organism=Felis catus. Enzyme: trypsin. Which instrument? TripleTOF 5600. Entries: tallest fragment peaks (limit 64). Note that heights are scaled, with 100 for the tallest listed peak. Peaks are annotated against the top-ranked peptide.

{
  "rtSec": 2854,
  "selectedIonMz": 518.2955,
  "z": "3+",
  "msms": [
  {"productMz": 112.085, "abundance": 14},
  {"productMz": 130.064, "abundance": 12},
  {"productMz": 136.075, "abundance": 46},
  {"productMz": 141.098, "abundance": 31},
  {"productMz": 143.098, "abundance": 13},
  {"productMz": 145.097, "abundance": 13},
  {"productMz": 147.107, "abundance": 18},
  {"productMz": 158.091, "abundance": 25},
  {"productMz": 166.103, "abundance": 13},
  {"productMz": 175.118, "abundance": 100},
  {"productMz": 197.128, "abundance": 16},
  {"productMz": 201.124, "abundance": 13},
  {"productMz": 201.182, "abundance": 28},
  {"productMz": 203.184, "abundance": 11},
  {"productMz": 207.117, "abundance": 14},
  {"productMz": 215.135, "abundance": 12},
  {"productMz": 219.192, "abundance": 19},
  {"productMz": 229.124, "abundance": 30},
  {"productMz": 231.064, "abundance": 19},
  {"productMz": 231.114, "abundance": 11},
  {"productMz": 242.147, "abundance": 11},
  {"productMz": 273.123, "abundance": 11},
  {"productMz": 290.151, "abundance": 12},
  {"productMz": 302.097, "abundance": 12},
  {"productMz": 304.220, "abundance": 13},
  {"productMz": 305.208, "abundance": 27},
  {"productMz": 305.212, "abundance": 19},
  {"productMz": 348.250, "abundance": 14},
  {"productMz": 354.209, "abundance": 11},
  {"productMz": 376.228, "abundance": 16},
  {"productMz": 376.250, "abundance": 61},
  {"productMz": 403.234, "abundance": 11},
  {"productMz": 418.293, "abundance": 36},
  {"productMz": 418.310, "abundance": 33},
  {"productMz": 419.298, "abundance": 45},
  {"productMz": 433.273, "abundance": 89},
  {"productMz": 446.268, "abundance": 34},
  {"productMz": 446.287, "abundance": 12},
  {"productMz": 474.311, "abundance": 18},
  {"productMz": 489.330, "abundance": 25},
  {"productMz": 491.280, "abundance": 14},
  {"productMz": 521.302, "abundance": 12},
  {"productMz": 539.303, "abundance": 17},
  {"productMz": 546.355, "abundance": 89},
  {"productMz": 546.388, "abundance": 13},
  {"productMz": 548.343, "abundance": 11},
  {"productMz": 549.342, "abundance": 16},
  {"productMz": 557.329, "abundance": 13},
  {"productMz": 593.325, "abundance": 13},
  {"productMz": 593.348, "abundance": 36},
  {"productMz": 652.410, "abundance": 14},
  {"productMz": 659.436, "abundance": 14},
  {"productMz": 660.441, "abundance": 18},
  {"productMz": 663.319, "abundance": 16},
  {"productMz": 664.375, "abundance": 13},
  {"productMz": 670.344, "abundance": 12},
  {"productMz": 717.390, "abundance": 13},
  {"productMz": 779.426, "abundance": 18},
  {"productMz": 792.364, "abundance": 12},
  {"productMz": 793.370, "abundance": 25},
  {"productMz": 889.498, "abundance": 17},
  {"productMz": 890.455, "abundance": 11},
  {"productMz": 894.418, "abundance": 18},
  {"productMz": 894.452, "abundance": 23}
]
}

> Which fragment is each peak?
imm R-NH3: 112.085
y1-NH3+: 158.091
y1+: 175.118
int(DDA): 302.097
cleaved tag: 305.212
a1+: 348.250
b1+: 376.250
b2+: 433.273
y4+: 446.268
b3+: 546.355
y5+: 593.348
b4+: 659.436
y6+: 664.375
b6+: 889.498
y8+: 894.418

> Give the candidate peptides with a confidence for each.
(itraq8)-AGLIDDAFSLAR
Match probability: 0.99
Alternatives: nothing close

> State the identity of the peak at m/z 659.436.
At m/z 659.436: b4+, corresponding to the first 4 residues (AGLI), charge 1+.